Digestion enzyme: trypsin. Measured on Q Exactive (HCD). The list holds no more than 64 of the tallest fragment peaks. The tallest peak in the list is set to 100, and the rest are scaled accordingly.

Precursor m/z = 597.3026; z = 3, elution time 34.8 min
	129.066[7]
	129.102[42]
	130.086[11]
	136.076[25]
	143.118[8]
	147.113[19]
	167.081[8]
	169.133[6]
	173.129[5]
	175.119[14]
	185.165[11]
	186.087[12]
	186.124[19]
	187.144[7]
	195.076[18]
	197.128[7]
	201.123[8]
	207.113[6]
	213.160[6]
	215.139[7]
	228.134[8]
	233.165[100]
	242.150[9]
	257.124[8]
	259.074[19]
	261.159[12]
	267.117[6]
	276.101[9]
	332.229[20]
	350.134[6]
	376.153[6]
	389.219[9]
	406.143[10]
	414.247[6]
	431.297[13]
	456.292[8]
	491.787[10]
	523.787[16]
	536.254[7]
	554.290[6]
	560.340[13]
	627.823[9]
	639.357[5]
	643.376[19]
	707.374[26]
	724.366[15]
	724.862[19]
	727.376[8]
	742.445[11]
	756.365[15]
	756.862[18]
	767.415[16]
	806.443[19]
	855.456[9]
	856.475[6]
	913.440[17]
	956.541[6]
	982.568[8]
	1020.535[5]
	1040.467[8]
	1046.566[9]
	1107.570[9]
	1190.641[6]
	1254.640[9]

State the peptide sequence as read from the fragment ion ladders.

The 3+ precursor at m/z 597.3026 corresponds to a neutral mass of 1788.886 Da.

Reading the y ions from the C-terminus, with water plus a proton (19.018) as the start:
y1 147.113: +128.095 = K
y3 332.229: +185.116 = a gap that fits G + K (order open)
y4 431.297: +99.068 = V
y5 560.340: +129.043 = E
y6 707.374: +147.034 = M(+15.99)
y7 806.443: +99.069 = V
y9 1020.535: +214.092 = a gap that fits D + V (order open)
y10 1107.570: +87.035 = S
y11 1254.640: +147.070 = F
Last y ion to MH+: 535.25 = residues not identified by this step

b series, reading in from the N-terminus, initial value a proton (1.007):
b2 261.159: +260.152 = a gap that fits F + L/I (order open)
b3 389.219: +128.060 = Q
b4 536.254: +147.035 = M(+15.99)

Putting the steps together: [260.152 Da]QM[Oxidation]FS[214.092 Da]VM[Oxidation]EV[185.116 Da]K. This is not a full sequence.

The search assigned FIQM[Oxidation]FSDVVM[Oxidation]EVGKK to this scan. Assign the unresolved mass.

260.152: FI, 260.152 by calculation
214.092: DV, 214.095 by calculation
185.116: GK, 185.116 by calculation
Whole peptide: calculated 1788.879 Da, measured 1788.886.

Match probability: 99%
Fragment matches: {"y1-H2O": 129.102, "y1-NH3": 130.086, "y1": 147.113, "a2": 233.165, "b2": 261.159, "y3": 332.229, "internal FSD": 350.134, "internal VM[Oxidation]E": 376.153, "b3": 389.219, "y4": 431.297, "b4": 536.254, "y10^2": 554.290, "y5": 560.340, "y11^2": 627.823, "y6-CH4SO": 643.376, "y6": 707.374, "y7-CH4SO": 742.445, "y13-H2O^2": 756.365, "y13-NH3^2": 756.862, "y7": 806.443, "y9-CH4SO": 956.541, "y9": 1020.535, "y10": 1107.570, "y11-CH4SO": 1190.641, "y11": 1254.640}